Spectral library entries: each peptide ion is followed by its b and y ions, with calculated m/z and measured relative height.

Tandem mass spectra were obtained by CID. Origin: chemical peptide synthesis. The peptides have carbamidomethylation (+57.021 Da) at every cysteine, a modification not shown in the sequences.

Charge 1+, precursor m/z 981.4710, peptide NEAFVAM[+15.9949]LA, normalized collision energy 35
- 350.174: 3 y(3)
- 421.212: 9 y(4)
- 462.198: 5 b(4)
- 520.280: 8 y(5)
- 561.267: 8 b(5)
- 632.304: 7 b(6)
- 667.348: 9 y(6)
- 738.385: 17 y(7)
- 779.339: 35 b(7)
- 867.428: 3 y(8)
- 892.423: 100 b(8)

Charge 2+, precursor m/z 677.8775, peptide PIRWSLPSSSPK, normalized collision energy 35
- 211.144: 2 b(2)
- 244.166: 42 y(2)
- 331.198: 11 y(3)
- 358.203: 2 y(7)^2
- 367.245: 14 b(3)
- 377.224: 1 b(6)^2
- 418.230: 5 y(4)
- 469.266: 5 b(8)^2
- 494.759: 5 y(9)^2
- 505.262: 6 y(5)
- 512.782: 2 b(9)^2
- 553.325: 4 b(4)
- 556.298: 5 b(10)^2
- 572.809: 14 y(10)^2
- 602.314: 74 y(6)
- 604.825: 2 b(11)^2
- 629.351: 6 y(11)^2
- 640.357: 13 b(5)
- 715.398: 6 y(7)
- 753.441: 75 b(6)
- 802.430: 11 y(8)
- 850.493: 10 b(7)
- 937.525: 19 b(8)
- 988.510: 29 y(9)
- 1024.557: 18 b(9)
- 1111.589: 100 b(10)
- 1144.611: 4 y(10)
- 1208.642: 5 b(11)

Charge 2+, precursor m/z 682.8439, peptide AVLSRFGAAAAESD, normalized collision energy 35
- 221.077: 20 y(2)
- 284.197: 4 b(3)
- 350.119: 14 y(3)
- 371.229: 3 b(4)
- 401.732: 2 b(8)^2
- 421.157: 22 y(4)
- 437.251: 2 b(9)^2
- 472.769: 12 b(10)^2
- 492.194: 27 y(5)
- 497.733: 3 y(10)^2
- 508.288: 32 b(11)^2
- 527.330: 29 b(5)
- 541.249: 5 y(11)^2
- 563.231: 44 y(6)
- 572.809: 63 b(12)^2
- 597.791: 42 y(12)^2
- 616.325: 75 b(13)^2
- 634.268: 18 y(7)
- 647.325: 11 y(13)^2
- 674.398: 27 b(6)
- 691.289: 4 y(8)
- 731.420: 16 b(7)
- 802.457: 42 b(8)
- 838.358: 20 y(9)
- 873.494: 66 b(9)
- 944.531: 100 b(10)
- 994.459: 6 y(10)
- 1015.568: 98 b(11)
- 1081.491: 14 y(11)
- 1144.611: 37 b(12)
- 1194.575: 8 y(12)

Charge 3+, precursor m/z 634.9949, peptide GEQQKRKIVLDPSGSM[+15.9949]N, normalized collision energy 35
- 280.096: 3 y(2)
- 367.128: 2 y(3)
- 424.150: 2 y(4)
- 428.243: 1 b(7)^2
- 484.785: 3 b(8)^2
- 511.182: 1 y(5)
- 534.320: 7 b(9)^2
- 571.283: 2 b(5)
- 588.800: 3 y(11)^2
- 590.862: 53 b(10)^2
- 608.234: 78 y(6)
- 648.375: 100 b(11)^2
- 696.902: 2 b(12)^2
- 723.261: 3 y(7)
- 727.385: 2 b(6)
- 730.898: 6 y(13)^2
- 740.418: 21 b(13)^2
- 768.928: 23 b(14)^2
- 812.444: 39 b(15)^2
- 836.345: 4 y(8)
- 855.480: 4 b(7)
- 858.957: 1 y(15)^2
- 885.962: 91 b(16)^2
- 1295.743: 1 b(11)